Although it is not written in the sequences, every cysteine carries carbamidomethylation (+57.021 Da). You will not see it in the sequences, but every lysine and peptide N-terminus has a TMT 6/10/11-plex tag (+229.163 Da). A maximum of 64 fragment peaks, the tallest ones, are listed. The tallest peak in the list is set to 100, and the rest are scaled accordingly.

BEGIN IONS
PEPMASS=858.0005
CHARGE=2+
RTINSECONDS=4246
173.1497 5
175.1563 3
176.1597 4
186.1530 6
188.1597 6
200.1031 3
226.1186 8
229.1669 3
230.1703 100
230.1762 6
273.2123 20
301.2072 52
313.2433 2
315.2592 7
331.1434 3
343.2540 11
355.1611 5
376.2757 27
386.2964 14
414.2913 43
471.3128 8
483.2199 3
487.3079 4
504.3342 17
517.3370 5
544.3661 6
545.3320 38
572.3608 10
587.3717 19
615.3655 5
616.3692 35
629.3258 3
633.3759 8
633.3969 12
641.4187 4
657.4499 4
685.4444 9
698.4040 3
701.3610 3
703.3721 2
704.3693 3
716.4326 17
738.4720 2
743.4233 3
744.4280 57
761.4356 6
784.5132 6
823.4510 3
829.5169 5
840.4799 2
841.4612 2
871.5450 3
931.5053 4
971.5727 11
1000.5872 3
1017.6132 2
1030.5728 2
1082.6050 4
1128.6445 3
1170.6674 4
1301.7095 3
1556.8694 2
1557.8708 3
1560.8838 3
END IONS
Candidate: AIMAQLPQEQK
Reliability: firm
Calculated mass: 1713.9853 Da
Error: +0.7 ppm
Explained intensity: 73%
Backbone bonds with an ion: 9 of 10
Protein match: Catenin alpha-1 (CTNNA1, P35221)
Position in protein: 671-681
Species: Homo sapiens
Assignments: 200.1031 (int. AQ) | 226.1186 (int. PQ) | 230.1703 (cleaved tag) | 273.2123 (a1) | 301.2072 (b1) | 331.1434 (int. MAQ) | 355.1611 (int. PQE) | 376.2757 (y1) | 386.2964 (a2) | 414.2913 (b2) | 483.2199 (int. PQEQ) | 487.3079 (y2-NH3) | 504.3342 (y2) | 517.3370 (a3) | 545.3320 (b3) | 615.3655 (y3-H2O) | 616.3692 (b4) | 633.3759 (y3) | 716.4326 (a5) | 743.4233 (y4-H2O) | 744.4280 (b5) | 761.4356 (y4) | 840.4799 (b6-NH3) | 841.4612 (y5-NH3) | 971.5727 (y6) | 1170.6674 (y8) | 1301.7095 (y9)

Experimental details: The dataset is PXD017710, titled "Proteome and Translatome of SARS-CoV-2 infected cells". Biological source: Homo sapiens. Enzymatic digestion was performed using trypsin. MS/MS on Q Exactive HF, fragmentation by HCD.